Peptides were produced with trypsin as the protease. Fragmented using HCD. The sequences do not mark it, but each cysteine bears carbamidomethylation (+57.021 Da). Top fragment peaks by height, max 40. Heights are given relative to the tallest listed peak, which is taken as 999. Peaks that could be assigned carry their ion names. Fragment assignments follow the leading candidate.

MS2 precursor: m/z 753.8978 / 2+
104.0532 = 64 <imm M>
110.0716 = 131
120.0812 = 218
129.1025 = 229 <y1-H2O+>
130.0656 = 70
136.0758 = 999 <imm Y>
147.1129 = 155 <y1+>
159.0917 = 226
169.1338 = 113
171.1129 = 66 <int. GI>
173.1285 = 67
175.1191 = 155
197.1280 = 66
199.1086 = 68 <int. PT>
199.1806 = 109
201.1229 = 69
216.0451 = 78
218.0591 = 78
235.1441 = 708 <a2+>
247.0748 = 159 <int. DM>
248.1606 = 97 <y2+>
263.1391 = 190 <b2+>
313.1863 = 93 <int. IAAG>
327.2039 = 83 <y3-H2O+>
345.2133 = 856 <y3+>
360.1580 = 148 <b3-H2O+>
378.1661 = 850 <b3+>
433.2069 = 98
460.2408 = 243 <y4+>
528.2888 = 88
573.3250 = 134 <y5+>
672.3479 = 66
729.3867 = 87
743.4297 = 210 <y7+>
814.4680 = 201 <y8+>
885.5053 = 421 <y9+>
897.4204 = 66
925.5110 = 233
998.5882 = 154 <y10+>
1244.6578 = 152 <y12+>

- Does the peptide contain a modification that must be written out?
  Modifications to report: none.

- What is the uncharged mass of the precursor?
  Evaluating 2 × (m/z − 1.00728) gives 1505.781 Da.

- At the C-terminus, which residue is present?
  Lysine [K].

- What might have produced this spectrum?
  1) YVDMIAAGIIDPTK | 0.99

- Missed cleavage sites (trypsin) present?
  No missed sites.

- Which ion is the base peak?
  Peak at m/z 136.0758, assigned imm Y: the immonium ion of tyrosine.